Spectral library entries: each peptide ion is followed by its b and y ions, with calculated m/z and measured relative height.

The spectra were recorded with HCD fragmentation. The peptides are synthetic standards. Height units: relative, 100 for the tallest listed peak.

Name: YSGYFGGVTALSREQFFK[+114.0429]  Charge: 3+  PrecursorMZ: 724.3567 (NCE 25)
251.103	75	b_2
261.156	100	y_1
308.124	34	b_3
342.179	1	y_4^2+
408.224	68	y_2
471.187	19	b_4
528.267	2	y_7^2+
555.293	30	y_3
584.809	3	y_8^2+
618.256	8	b_5
620.328	4	y_9^2+
670.852	14	y_10^2+
675.277	2	b_6
680.338	5	b_13^2+
683.351	5	y_4
720.386	16	y_11^2+
732.299	2	b_7
744.859	2	b_14^2+
748.896	20	y_12^2+
777.407	70	y_13^2+
808.889	6	b_15^2+
812.394	6	y_5
831.367	3	b_8
850.941	99	y_14^2+
882.423	6	b_16^2+
932.473	26	y_15^2+
955.957	5	b_17^2+
960.984	93	y_16^2+
968.495	9	y_6
1003.452	2	b_10
1004.500	59	y_17^2+
1055.527	25	y_7
1168.611	16	y_8
1239.648	13	y_9
1340.696	20	y_10
1439.764	2	y_11
1496.786	2	y_12
1553.807	3	y_13

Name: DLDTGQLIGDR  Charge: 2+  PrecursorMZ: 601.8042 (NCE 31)
175.119	21	y_1
229.118	66	b_2
290.146	5	y_2
344.145	32	b_3
347.167	75	y_3
445.193	13	b_4
460.251	47	y_4
502.214	4	b_5
573.336	47	y_5
630.273	5	b_6
701.394	24	y_6
743.357	12	b_7
758.416	73	y_7
859.463	61	y_8
974.490	100	y_9

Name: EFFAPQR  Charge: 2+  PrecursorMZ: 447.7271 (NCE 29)
175.119	14	y_1
236.137	2	y_4^2+
277.118	10	b_2
303.178	3	y_2
309.672	1	y_5^2+
383.206	8	y_6^2+
400.230	100	y_3
424.187	2	b_3
471.267	43	y_4
618.336	58	y_5
765.404	2	y_6

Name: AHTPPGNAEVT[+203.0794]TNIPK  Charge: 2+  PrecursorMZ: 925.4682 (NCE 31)
147.113	2	y_1
209.103	85	b_2
244.166	63	y_2
310.151	100	b_3
357.250	2	y_3
572.340	1	y_5
770.896	67	y_13^2+
821.420	4	y_14^2+
974.469	2	b_10
1443.733	7	y_12
1540.785	18	y_13
1606.771	1	b_14
1641.833	2	y_14

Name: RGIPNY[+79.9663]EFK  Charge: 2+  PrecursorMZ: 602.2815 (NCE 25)
147.113	39	y_1
214.130	9	b_2
294.181	92	y_2
327.214	58	b_3
391.173	14	b_6^2+
423.224	4	y_3
455.695	7	b_7^2+
529.229	2	b_8^2+
538.310	9	b_5
666.253	4	y_4
780.296	2	y_5
781.339	11	b_6
877.349	41	y_6
910.382	100	b_7
990.433	8	y_7
1047.455	5	y_8
1057.450	53	b_8

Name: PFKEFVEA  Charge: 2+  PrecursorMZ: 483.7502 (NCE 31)
219.098	60	y_2
245.128	60	b_2
318.166	10	y_3
325.171	15	b_5^2+
373.223	70	b_3
374.705	35	b_6^2+
439.226	30	b_7^2+
502.266	95	b_4
649.334	100	b_5
722.372	65	y_6
748.403	95	b_6
869.440	70	y_7
877.445	25	b_7

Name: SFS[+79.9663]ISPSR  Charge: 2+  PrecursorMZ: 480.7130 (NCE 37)
175.119	31	y_1
223.622	2	y_4^2+
235.108	17	b_2
262.151	4	y_2
280.164	2	y_5^2+
359.204	41	y_3
402.106	3	b_3
446.236	100	y_4
559.320	34	y_5
726.318	5	y_6

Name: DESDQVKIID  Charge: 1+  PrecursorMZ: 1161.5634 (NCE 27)
245.077	4	b_2
332.109	3	b_3
447.136	6	b_4
488.308	32	y_4
575.194	29	b_5
587.376	7	y_5
674.263	55	b_6
715.435	4	y_6
802.358	11	b_7
915.442	100	b_8
917.494	4	y_8
1028.526	54	b_9
1046.536	5	y_9

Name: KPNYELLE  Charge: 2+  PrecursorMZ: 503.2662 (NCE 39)
148.060	100	y_1
226.155	15	b_2
261.145	25	y_2
340.198	4	b_3
503.261	10	b_4
632.304	37	b_5
745.388	46	b_6
858.472	5	b_7

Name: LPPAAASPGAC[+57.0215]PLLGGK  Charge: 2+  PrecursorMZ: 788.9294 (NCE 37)
147.113	10	y_1
204.134	14	y_2
211.144	49	b_2
261.156	44	y_3
308.197	6	b_3
374.240	31	y_4
379.234	9	b_4
408.226	28	y_8^2+
450.271	7	b_5
485.263	7	y_10^2+
487.324	4	y_5
521.308	8	b_6
584.377	83	y_6
608.340	4	b_7
683.861	6	y_15^2+
732.387	52	y_16^2+
744.407	23	y_7
815.444	6	y_8
833.452	2	b_10
872.466	11	y_9
969.519	100	y_10
993.482	8	b_11
1056.551	32	y_11
1090.535	10	b_12
1127.588	17	y_12
1198.625	14	y_13
1203.619	4	b_13
1269.662	7	y_14
1366.715	38	y_15

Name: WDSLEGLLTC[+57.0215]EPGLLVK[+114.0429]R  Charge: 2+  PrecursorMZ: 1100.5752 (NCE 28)
175.119	12	y_1
302.114	5	b_2
389.146	10	b_3
417.257	15	y_2
502.230	6	b_4
516.325	11	y_3
629.409	13	y_4
631.272	11	b_5
688.294	6	b_6
700.390	3	y_11^2+
742.493	4	y_5
785.443	6	y_13^2+
799.515	5	y_6
801.378	21	b_7
849.964	6	y_14^2+
896.568	87	y_7
906.506	5	y_15^2+
914.462	17	b_8
950.022	17	y_16^2+
1007.536	5	y_17^2+
1015.509	8	b_9
1025.610	26	y_8
1175.540	3	b_10
1185.641	53	y_9
1286.688	100	y_10
1304.583	11	b_11
1399.773	75	y_11
1512.857	10	y_12
1569.878	35	y_13
1571.741	3	b_14
1684.825	2	b_15
1698.921	11	y_14

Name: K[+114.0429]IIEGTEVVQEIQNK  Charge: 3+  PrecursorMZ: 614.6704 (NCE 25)
147.113	6	y_1
261.156	22	y_2
356.229	7	b_2
378.716	2	b_6^2+
380.203	14	y_6^2+
389.214	15	y_3
429.738	21	y_7^2+
443.237	12	b_7^2+
469.313	7	b_3
479.272	7	y_8^2+
492.772	25	b_8^2+
502.298	27	y_4
542.306	10	b_9^2+
598.356	6	b_4
606.335	10	b_10^2+
631.341	53	y_5
655.377	3	b_5
670.856	16	b_11^2+
727.398	3	b_12^2+
756.425	13	b_6
759.400	100	y_6
858.468	58	y_7
885.468	84	b_7
957.536	13	y_8
984.536	75	b_8
1083.604	20	b_9
1086.579	2	y_9
1340.706	3	b_11

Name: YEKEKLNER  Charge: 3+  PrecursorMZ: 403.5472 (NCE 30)
175.119	18	y_1
266.148	3	y_4^2+
293.113	13	b_2
304.162	12	y_2
330.195	9	y_5^2+
339.676	2	b_5^2+
394.717	8	y_6^2+
396.219	5	b_6^2+
418.204	62	y_3
421.208	2	b_3
458.764	100	y_7^2+
523.285	66	y_8^2+
531.289	53	y_4
550.251	6	b_4
659.383	43	y_5
678.346	2	b_5
788.426	51	y_6

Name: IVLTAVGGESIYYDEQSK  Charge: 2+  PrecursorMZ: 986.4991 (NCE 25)
147.113	2	y_1
213.160	29	b_2
234.145	5	y_2
326.244	11	b_3
362.203	4	y_3
427.292	10	b_4
491.246	9	y_4
498.329	26	b_5
597.397	16	b_6
606.273	14	y_5
654.419	5	b_7
711.440	2	b_8
737.838	4	y_13^2+
769.336	20	y_6
773.357	2	y_14^2+
823.881	3	y_15^2+
840.483	5	b_9
880.423	7	y_16^2+
927.515	2	b_10
932.400	33	y_7
1040.599	1	b_11
1045.484	10	y_8
1132.516	22	y_9
1203.662	2	b_12
1261.558	9	y_10
1318.580	29	y_11
1375.601	100	y_12
1474.670	39	y_13
1545.707	17	y_14
1646.754	11	y_15
1759.839	5	y_16